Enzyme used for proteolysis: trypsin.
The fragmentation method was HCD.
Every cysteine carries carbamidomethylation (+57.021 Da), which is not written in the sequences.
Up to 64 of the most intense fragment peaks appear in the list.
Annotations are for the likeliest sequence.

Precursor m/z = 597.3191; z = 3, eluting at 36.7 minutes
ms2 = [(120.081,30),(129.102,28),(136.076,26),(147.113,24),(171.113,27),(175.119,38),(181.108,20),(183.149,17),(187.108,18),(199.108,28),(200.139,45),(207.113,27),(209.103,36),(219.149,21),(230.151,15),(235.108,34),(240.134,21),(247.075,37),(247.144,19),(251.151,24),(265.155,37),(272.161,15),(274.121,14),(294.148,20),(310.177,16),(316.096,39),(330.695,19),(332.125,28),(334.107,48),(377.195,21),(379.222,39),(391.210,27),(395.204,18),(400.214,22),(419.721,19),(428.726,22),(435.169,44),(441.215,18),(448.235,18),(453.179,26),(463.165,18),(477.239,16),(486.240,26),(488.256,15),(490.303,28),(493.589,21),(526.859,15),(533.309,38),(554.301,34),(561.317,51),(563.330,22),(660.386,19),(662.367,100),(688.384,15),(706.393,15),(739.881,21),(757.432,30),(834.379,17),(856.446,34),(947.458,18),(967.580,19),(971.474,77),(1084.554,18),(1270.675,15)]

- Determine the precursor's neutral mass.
  Mass (neutral) 1788.935 Da, computed as (m/z − 1.00728) × 3.

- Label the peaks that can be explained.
  175.119: y1+ | 448.235: y3+ | 561.317: y4+ | 662.367: y5+ | 400.214: y6++ | 856.446: y7+ | 428.726: y7++ | 971.474: y8+ | 486.240: y8++ | 1084.554: y9+ | 739.881: y13++ | 493.589: y13+++ | 199.108: b2+ | 706.393: b7+ | 391.210: y6-H2O++ | 419.721: y7-H2O++ | 477.239: y8-H2O++ | 688.384: b7-H2O+ | 171.113: a2+ | 395.204: internal HASV | 488.256: internal TLCL

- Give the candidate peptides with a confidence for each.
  {"TPLHASVIN[Deamidated]GHTLCLR": 0.99}